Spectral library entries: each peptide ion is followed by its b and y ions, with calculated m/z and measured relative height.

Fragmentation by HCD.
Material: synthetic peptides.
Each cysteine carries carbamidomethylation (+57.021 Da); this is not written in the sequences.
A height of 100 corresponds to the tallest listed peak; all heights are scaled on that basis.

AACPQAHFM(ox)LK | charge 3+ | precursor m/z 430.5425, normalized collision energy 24
'494.258','100' "y8(2+)"
'574.273','75' "y9(2+)"
'143.081','20' "b2"
'609.792','14' "y10(2+)"
'147.113','12' "y1"
'303.112','11' "b3"
'762.397','10' "y6"
'987.508','7' "y8"
'691.360','6' "y5"
'445.731','4' "y7(2+)"
'346.183','4' "y5(2+)"
'260.197','4' "y2"
'554.301','3' "y4"
'890.455','3' "y7"
'407.232','2' "y3"
'381.702','2' "y6(2+)"

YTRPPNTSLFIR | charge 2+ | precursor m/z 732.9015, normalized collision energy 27
'1044.584','100' "y9"
'421.219','68' "b3"
'175.119','46' "y1"
'522.795','44' "y9(2+)"
'1290.684','23' "b11"
'1177.600','13' "b10"
'1030.532','12' "b9"
'288.203','12' "y2"
'265.118','9' "b2"
'589.304','7' "b10(2+)"
'515.769','7' "b9(2+)"
'600.846','6' "y10(2+)"

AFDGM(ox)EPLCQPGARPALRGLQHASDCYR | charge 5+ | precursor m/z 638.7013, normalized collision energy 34
'841.753','100' "y22(3+)"
'771.708','72' "y20(3+)"
'675.678','58' "y18(3+)"
'809.402','43' "y21(3+)"
'498.213','30' "y3"
'718.364','27' "y19(3+)"
'700.272','22' "y5"
'718.691','22' "b20(3+)"
'219.113','21' "b2"
'175.119','20' "y1"
'884.768','16' "y23(3+)"
'822.407','14' "y14(2+)"
'771.309','14' "y6"
'738.362','5' "y12(2+)"
'454.688','4' "y7(2+)"
'667.239','4' "b6"
'613.240','4' "y4"
'334.140','4' "b3"

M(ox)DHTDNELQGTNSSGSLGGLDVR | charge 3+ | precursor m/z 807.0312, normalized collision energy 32
'274.187','100' "y2"
'859.289','70' "b7"
'616.341','70' "y6"
'873.479','49' "y9"
'960.511','40' "y10"
'972.373','39' "b8"
'1047.543','31' "y11"
'729.425','24' "y7"
'816.457','21' "y8"
'1100.431','20' "b9"
'1161.586','20' "y12"
'559.320','17' "y5"
'175.119','17' "y1"
'1319.655','14' "y14"
'730.246','12' "b6"
'430.148','11' "b7(2+)"
'389.214','10' "y3"
'1262.634','9' "y13"
'579.230','7' "b10(2+)"
'616.203','7' "b5"
'400.129','6' "b3"
'1157.453','5' "b10"
'486.690','5' "b8(2+)"
'550.719','3' "b9(2+)"
'501.176','3' "b4"
'1258.500','2' "b11"
'1447.714','2' "y15"

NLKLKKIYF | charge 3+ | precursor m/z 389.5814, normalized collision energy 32
'166.086','100' "y1"
'470.305','54' "y7(2+)"
'329.150','41' "y2"
'526.847','32' "y8(2+)"
'698.424','23' "y5"
'811.508','20' "y6"
'570.329','20' "y4"
'406.257','6' "y6(2+)"
'939.603','6' "y7"
'469.313','5' "b4"
'228.134','4' "b2"
'501.329','2' "b8(2+)"
'419.797','2' "b7(2+)"